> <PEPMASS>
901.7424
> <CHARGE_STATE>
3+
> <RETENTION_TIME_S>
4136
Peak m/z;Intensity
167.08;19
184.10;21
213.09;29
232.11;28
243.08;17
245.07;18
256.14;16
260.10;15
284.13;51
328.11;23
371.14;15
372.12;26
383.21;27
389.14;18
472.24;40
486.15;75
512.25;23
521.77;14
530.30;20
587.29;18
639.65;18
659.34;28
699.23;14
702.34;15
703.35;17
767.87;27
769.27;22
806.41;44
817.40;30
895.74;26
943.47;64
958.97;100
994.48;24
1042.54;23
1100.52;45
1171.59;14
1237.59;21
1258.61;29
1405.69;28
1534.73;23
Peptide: QMEDPDAPWVEFSEVHFEQAGVR
Estimated confidence: very strong
Elemental formula: C120H171N31O39S | Theoretical neutral mass: 2702.2071 Da | Mass error: -0.6 ppm | Share of listed intensity explained: 76% | Bond coverage: 15 of 22 | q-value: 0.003 | Protein match: Phage particle protein (gp38, A9J7C7) | Taxon: Pseudomonas phage
Interpreted peaks: 213.09 int(DP) | 232.11 a2 | 243.08 b2-NH3 | 260.10 b2 | 328.11 int(DPD) | 371.14 b3-H2O | 372.12 b3-NH3 | 383.21 int(PWV) | 389.14 b3 | 472.24 y8++ | 512.25 int(PWVE) | 521.77 y9++ | 530.30 y5 | 659.34 y6 | 699.23 b6-NH3 | 703.35 y12++ | 767.87 y13++ | 769.27 b7-H2O | 806.41 y7 | 817.40 y14++ | 895.74 parent-H2O+++ | 943.47 y8 | 958.97 y16++ | 994.48 y17++ | 1042.54 y9 | 1100.52 y19++ | 1171.59 y10 | 1258.61 y11 | 1405.69 y12 | 1534.73 y13

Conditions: Taxon: Pseudomonas phage LUZ19. Cleavage enzyme: trypsin. MS used: impact II.